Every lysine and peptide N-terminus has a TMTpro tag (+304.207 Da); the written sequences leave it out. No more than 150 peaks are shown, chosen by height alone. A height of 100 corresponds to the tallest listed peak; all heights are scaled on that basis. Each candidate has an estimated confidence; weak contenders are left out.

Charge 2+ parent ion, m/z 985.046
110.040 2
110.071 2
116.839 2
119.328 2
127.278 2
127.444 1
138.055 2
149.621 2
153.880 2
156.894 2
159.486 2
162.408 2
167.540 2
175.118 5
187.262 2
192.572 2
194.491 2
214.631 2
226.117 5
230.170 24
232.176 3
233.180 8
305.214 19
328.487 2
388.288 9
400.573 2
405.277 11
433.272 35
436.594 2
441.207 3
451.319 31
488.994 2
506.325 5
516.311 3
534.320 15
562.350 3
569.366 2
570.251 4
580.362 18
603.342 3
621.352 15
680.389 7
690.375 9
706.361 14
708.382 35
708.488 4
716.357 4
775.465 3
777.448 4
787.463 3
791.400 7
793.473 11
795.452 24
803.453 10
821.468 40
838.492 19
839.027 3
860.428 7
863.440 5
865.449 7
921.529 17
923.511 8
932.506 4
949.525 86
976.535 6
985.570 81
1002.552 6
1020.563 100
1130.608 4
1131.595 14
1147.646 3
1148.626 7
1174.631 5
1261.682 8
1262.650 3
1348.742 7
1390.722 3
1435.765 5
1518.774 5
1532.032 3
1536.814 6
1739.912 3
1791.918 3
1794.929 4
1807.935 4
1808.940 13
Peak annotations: 451.319: y1, 580.362: y2, 795.452: y4, 923.511: y5, 1020.563: y6, 1148.626: y7, 1348.742: y9, 1435.765: y10, 1536.814: y11, 433.272: b1, 534.320: b2, 621.352: b3, 708.382: b4, 821.468: b5, 949.525: b6, 1174.631: b8, 1518.774: b11, 562.350: y2-18, 777.448: y4-18, 1002.552: y6-18, 1130.608: y7-18, 1131.595: y7-17, 516.311: b2-18, 603.342: b3-18, 690.375: b4-18, 803.453: b5-18, 932.506: b6-17, 405.277: a1, 506.325: a2, 680.389: a4, 793.473: a5, 921.529: a6, 976.535: prec-17^2, 226.117: int(QP), 441.207: int(QPQS), 570.251: int(PQSQE), 305.214: cleaved tag
Sequence: QTSSLQPQSQEK [high, 99%]
Elemental formula: C71[13C]14H143N19[15N]4O29
Monoisotopic mass: 1968.0773 Da
Matched intensity: 67%
Bond coverage: 10 of 11
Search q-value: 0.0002
Protein: WASH complex subunit 2 (Washc2, Q6PGL7)
Protein's organism: Mus musculus
Residues the ladder does not order: S9-Q10

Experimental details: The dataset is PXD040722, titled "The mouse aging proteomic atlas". The sample material stems from Mus musculus. The sample: strain: C57BL/6J; genotype: wild type; mixed in run: ages 6, 15, 24 and 30 months. Enzyme used for proteolysis: trypsin. Instrument used: Orbitrap Fusion Lumos.